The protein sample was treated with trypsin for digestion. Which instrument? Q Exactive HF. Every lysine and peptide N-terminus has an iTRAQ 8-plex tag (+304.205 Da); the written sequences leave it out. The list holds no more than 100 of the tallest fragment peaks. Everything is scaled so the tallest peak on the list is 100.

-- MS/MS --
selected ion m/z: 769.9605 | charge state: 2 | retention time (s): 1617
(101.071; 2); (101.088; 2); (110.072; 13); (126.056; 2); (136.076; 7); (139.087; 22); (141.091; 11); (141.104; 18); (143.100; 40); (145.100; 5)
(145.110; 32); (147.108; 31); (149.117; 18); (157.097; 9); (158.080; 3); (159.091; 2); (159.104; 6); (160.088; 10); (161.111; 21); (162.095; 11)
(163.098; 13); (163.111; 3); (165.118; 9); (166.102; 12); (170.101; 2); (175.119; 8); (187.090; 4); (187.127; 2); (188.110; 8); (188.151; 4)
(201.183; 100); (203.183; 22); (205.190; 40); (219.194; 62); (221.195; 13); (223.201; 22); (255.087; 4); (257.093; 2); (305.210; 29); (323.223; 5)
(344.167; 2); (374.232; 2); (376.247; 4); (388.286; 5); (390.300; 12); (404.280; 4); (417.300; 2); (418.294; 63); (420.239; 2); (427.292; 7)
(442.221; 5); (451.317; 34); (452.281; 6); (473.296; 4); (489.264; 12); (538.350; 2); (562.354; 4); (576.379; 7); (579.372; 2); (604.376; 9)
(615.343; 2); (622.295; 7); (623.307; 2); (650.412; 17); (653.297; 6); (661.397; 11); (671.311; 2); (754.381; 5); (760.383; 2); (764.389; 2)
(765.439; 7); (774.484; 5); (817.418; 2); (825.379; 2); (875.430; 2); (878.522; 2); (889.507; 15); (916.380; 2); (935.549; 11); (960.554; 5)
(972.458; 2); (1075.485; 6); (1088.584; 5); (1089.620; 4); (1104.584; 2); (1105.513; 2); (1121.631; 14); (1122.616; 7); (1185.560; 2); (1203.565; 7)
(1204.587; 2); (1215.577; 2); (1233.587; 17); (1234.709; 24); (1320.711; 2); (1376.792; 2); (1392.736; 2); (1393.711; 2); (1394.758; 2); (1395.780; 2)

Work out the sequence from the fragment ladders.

The 2+ precursor ion, m/z 769.9605, has neutral mass 1537.906 Da.

y-ion series, C-terminus onward, starting at 19.018 (water plus a proton):
y1 451.317: +432.299 = K(+304.21)
y2 579.372: +128.055 = Q
y3 650.412: +71.040 = A
y4 765.439: +115.027 = D
y5 878.522: +113.083 = L/I
y6 935.549: +57.027 = G
y7 1121.631: +186.082 = W
Last y -> MH+ (whole peptide): 417.28 = L/I with the terminal +304.21

Beginning at a proton (1.007), read the b ions from the N-terminus:
b1 418.294: +417.287 = L/I with the terminal +304.21
b2 604.376: +186.082 = W
b3 661.397: +57.021 = G
b4 774.484: +113.087 = L/I
b5 889.507: +115.023 = D
b6 960.554: +71.047 = A
Difference between MH+ less water and the last b ion: 560.35 = a gap (could be K(+304.21) + Q, in either order)

The peptide matched here is LWGLDAQK; its mass is calculated as 1537.908 Da. The ladders do not distinguish L from I.

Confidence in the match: high, 99%
Fragment assignments: 101.071 = immonium Q; 159.091 = immonium W; 305.210 = whole tag; 390.300 = a1; 418.294 = b1; 451.317 = y1; 562.354 = y2-17; 576.379 = a2; 579.372 = y2; 604.376 = b2; 650.412 = y3; 661.397 = b3; 765.439 = y4; 774.484 = b4; 878.522 = y5; 889.507 = b5; 935.549 = y6; 960.554 = b6; 1088.584 = b7; 1104.584 = y7-17; 1121.631 = y7